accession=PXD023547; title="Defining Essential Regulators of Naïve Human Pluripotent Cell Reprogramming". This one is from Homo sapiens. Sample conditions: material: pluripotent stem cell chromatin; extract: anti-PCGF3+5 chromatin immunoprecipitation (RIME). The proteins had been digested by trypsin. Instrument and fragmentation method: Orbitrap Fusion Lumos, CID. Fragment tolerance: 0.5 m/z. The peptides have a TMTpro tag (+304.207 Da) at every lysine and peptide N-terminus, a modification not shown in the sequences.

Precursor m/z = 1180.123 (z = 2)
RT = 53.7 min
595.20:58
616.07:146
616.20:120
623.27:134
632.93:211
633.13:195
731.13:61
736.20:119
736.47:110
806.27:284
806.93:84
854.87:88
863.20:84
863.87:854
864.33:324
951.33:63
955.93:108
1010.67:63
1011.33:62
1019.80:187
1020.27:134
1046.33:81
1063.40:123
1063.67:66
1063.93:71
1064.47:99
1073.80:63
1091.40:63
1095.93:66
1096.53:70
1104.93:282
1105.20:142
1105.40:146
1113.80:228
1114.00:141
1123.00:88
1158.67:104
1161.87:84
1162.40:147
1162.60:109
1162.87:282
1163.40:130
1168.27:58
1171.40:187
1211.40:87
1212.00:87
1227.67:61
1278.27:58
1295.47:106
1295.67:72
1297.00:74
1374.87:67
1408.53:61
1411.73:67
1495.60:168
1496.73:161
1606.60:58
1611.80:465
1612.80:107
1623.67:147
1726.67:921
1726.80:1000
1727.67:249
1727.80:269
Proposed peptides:
1. NGFIQSLKDDPSQSTN (99%)
Modifications: only the fixed ones | Monoisotopic mass: 2358.2312 Da | Cleavages seen: 11 of 15 | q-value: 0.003 | Organism: Staphylococcus aureus | Specificity: one end was not made by the enzyme
Interpreted peaks:
595.20:58 a(3)
616.07:146 y(6)-NH3
616.20:120 unassigned
623.27:134 b(3)
632.93:211 unassigned
633.13:195 y(6)
731.13:61 y(7)-NH3
736.20:119 b(4)
736.47:110 unassigned
806.27:284 unassigned
806.93:84 unassigned
854.87:88 unassigned
863.20:84 y(8)
863.87:854 b(10)++
864.33:324 b(5)
951.33:63 b(6)
955.93:108 b(12)++
1010.67:63 unassigned
1011.33:62 unassigned
1019.80:187 unassigned
1020.27:134 unassigned
1046.33:81 unassigned
1063.40:123 b(14)++
1063.67:66 unassigned
1063.93:71 unassigned
1064.47:99 b(7)
1073.80:63 unassigned
1091.40:63 unassigned
1095.93:66 unassigned
1096.53:70 unassigned
1104.93:282 unassigned
1105.20:142 unassigned
1105.40:146 unassigned
1113.80:228 unassigned
1114.00:141 b(15)++
1123.00:88 unassigned
1158.67:104 unassigned
1161.87:84 unassigned
1162.40:147 unassigned
1162.60:109 unassigned
1162.87:282 unassigned
1163.40:130 unassigned
1168.27:58 unassigned
1171.40:187 unassigned
1211.40:87 unassigned
1212.00:87 unassigned
1227.67:61 unassigned
1278.27:58 unassigned
1295.47:106 y(9)
1295.67:72 unassigned
1297.00:74 unassigned
1374.87:67 unassigned
1408.53:61 y(10)
1411.73:67 unassigned
1495.60:168 y(11)
1496.73:161 unassigned
1606.60:58 y(12)-NH3
1611.80:465 b(9)
1612.80:107 b(9) iso1
1623.67:147 y(12)
1726.67:921 unassigned
1726.80:1000 b(10)
1727.67:249 b(10) iso1
1727.80:269 unassigned